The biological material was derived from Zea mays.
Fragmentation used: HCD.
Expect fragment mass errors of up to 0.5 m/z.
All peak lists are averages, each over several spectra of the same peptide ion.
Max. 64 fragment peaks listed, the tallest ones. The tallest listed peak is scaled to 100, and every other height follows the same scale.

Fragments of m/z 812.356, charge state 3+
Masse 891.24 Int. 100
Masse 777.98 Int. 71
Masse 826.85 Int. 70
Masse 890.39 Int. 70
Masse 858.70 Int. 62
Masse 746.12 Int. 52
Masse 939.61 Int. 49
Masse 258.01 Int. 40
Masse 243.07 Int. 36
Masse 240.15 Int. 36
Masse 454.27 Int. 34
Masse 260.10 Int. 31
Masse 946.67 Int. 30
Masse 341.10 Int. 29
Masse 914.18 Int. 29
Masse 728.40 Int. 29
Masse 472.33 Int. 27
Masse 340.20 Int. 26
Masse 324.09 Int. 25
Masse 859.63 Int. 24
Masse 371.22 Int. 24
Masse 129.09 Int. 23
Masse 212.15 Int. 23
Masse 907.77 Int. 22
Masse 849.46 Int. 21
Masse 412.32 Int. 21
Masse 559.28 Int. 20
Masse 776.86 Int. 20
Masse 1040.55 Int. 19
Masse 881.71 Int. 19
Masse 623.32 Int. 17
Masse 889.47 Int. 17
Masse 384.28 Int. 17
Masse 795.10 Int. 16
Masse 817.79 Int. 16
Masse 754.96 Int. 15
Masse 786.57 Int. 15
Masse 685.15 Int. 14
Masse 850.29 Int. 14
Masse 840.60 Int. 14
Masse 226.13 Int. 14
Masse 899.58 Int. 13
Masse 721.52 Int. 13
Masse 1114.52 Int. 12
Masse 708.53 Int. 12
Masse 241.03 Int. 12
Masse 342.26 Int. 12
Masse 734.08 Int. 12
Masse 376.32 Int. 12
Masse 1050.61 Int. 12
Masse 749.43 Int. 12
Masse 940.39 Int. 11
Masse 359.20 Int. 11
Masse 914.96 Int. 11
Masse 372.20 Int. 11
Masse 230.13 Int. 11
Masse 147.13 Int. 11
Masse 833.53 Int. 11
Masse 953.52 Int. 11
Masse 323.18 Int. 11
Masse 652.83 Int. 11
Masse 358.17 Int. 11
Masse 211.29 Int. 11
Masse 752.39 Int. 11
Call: AEQTQPQGEGGAS(ph)PKHESLM(ox)EK 0.99
Peak identities: y1-H2O at 129.09; y1 at 147.13; y3^2+ at 212.15; y5 at 623.32; y13^2+ at 734.08; y20^3+ at 746.12; y14-H3PO4^2+ at 749.43; y6 at 752.39; y15-H3PO4^2+ at 777.98; y15^2+ at 826.85; b16-H2O^2+ at 833.53; y7 at 889.47; y16^2+ at 891.24; y17^2+ at 939.61; y9 at 1114.52